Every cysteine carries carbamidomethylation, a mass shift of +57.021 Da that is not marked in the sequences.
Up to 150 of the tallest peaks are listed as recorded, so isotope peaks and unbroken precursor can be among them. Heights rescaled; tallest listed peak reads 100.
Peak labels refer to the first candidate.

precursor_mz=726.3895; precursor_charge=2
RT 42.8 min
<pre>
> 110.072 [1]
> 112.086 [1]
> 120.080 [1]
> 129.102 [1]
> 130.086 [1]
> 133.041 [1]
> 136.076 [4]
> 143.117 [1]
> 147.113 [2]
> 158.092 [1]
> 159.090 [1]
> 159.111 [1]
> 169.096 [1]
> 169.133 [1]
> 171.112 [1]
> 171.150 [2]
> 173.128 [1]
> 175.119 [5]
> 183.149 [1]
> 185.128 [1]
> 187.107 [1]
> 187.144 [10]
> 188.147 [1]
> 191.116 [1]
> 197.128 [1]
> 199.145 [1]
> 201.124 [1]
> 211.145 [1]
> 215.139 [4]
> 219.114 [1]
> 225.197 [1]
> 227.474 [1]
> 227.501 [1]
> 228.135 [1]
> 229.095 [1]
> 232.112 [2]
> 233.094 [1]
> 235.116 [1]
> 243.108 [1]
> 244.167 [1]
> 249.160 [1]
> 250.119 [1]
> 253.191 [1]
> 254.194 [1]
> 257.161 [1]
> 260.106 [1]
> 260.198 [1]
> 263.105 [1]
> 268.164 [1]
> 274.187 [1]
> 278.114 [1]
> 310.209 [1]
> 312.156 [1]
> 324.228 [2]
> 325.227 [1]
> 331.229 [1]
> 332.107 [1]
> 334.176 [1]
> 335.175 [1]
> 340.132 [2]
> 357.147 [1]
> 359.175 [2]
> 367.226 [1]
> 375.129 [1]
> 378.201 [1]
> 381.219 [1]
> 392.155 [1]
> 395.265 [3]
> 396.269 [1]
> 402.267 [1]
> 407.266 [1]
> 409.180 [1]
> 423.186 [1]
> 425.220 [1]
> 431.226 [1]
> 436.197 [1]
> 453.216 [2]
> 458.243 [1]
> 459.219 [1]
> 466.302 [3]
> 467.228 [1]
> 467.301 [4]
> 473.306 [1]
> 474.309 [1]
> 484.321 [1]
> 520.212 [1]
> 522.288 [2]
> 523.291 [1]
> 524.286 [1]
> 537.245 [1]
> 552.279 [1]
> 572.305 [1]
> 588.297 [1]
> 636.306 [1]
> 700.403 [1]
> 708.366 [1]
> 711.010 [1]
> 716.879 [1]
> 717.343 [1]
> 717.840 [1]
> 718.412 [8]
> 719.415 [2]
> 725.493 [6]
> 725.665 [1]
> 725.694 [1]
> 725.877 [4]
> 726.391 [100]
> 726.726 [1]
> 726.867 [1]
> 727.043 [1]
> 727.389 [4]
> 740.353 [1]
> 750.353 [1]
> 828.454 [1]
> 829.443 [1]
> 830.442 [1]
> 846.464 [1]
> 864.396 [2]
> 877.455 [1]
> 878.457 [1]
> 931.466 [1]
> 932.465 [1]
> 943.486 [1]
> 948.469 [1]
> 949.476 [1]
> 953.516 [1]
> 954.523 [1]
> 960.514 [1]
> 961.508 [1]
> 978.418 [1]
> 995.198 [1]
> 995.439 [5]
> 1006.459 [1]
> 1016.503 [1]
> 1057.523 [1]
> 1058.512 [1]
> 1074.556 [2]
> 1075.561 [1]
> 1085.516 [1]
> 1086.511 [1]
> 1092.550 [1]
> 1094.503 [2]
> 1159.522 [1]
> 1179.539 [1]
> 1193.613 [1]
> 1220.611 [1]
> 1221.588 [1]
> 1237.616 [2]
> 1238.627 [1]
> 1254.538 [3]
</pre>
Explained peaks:
Imm-F: 120.08
y1-H2O: 129.10
y1-NH3: 130.09
Imm-Y: 136.08
y1: 147.11
a2: 187.14
a2 iso1: 188.15
b2-H2O: 197.13
b2: 215.14
y2: 260.20
internal PVD: 312.16
b3: 378.20
internal YNN: 392.16
y3: 407.27
internal YNNQ: 520.21
y4: 522.29
y4 iso1: 523.29
internal PVDFL: 572.31
y6-H2O: 700.40
y6: 718.41
y6 iso1: 719.42
y7-H2O: 828.45
y7-NH3: 829.44
y7-NH3 iso1: 830.44
y7: 846.46
y8-NH3: 943.49
y8: 960.51
y9-NH3: 1057.52
y9: 1074.56
y9 iso1: 1075.56
y10-NH3: 1220.61
y10: 1237.62
y10 iso1: 1238.63
Sequences that fit:
1. TLYNNQPVDFLK (fairly high, 90%)
Modified residues: none
Formula: C67H102N16O20
Error: +13.0 ppm
Share of listed intensity explained: 21%
Backbone bonds with an ion: 9 of 11
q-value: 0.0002
Stretches of unproven order: T1-L2, P7-V8

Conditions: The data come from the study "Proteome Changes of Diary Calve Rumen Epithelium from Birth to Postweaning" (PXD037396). Sampled organism(s): Bos taurus. Enzyme: trypsin. Mass spectrometer: Q Exactive HF. Fragmentation method: HCD.